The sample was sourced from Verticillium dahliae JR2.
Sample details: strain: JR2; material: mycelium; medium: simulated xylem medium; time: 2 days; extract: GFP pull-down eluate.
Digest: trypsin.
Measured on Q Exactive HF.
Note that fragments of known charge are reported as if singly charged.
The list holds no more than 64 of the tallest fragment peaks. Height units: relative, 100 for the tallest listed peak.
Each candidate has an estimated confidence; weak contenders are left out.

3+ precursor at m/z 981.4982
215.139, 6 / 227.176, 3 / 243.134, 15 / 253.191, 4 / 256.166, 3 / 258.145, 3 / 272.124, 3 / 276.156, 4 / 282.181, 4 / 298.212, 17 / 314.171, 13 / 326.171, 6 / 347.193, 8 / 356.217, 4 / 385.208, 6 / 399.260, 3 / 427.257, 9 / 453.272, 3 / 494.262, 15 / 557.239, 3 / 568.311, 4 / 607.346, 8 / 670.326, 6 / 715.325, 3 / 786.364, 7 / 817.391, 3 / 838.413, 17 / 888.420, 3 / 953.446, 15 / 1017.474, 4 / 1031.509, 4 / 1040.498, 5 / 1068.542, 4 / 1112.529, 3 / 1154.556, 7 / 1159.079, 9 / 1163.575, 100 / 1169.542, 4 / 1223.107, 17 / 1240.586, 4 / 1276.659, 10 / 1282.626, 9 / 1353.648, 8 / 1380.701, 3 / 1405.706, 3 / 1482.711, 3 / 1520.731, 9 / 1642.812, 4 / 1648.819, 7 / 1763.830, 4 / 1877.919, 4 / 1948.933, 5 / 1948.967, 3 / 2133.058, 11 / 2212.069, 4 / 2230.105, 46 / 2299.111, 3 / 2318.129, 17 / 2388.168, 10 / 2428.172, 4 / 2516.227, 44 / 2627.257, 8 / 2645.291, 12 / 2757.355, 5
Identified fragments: internal LE-CO 215.139, internal LL 227.176, internal LE 243.134, internal ALA 256.166, y2-H2O 258.145, y2 276.156, internal PAL 282.181, b3 298.212, internal LEA 314.171, internal PLD 326.171, y3 347.193, internal LLE 356.217, a4 399.260, b4 427.257, internal EIPL 453.272, y4 494.262, internal PLDC[Carbamidomethyl]A 557.239, y5 607.346, internal PLDC[Carbamidomethyl]AL 670.326, y7 838.413, y8 953.446, y18 2+ 1031.509, y21 2+ 1159.079, y10 1163.575, y23 2+ 1223.107, y11 1276.659, y12 1405.706, y13 1520.731, y14 1648.819, y15 1763.830, y16 1877.919, y17 1948.933, y19 2133.058, y20-H2O 2212.069, y20 2230.105, y21-H2O 2299.111, b23-H2O 2318.129, y22 2388.168, y23-NH3 2428.172, y24 2516.227, y25-H2O 2627.257, y25 2645.291
Match: ALLEAGASPALANDKDEIPLDC[Carbamidomethyl]ALFAEK
Posterior probability: 99%
Modifications: carbamidomethylation on C22; Mass error: -0.5 ppm; Bonds covered: 22 of 27; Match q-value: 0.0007; Precursor neutral mass: 2941.473 Da